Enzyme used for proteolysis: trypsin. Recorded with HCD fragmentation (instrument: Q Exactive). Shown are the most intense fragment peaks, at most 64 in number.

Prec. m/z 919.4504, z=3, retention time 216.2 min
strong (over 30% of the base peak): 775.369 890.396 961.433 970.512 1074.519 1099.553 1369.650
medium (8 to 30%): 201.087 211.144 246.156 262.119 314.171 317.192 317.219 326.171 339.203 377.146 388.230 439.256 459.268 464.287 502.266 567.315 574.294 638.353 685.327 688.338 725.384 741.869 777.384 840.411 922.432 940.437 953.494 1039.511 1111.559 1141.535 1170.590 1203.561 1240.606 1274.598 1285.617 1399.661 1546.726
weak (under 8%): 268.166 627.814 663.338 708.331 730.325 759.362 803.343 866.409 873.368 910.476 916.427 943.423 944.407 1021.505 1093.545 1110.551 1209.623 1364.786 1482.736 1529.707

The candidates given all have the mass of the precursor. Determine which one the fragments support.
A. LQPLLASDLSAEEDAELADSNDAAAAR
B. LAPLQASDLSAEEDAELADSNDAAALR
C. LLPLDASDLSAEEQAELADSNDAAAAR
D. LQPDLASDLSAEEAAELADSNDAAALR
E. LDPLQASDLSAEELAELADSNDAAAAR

Which one? E, LDPLQASDLSAEELAELADSNDAAAAR.

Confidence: 99%
Assignments:
ion	m/z
int(AE)	201.09
int(PL)	211.14
y2	246.16
int(ELA)	314.17
y3	317.19
b3	326.17
int(PLQ)	339.20
y4	388.23
b4	439.26
y5	459.27
b5	567.32
y6	574.29
b6	638.35
y7	688.34
b7	725.38
y8	775.37
b8	840.41
y9-NH3	873.37
y9	890.40
y10-H2O	943.42
y10-NH3	944.41
b9	953.49
y10	961.43
y11	1074.52
b11-H2O	1093.55
b11	1111.56
y12	1203.56
b12	1240.61
y13	1274.60
b13	1369.65
b14	1482.74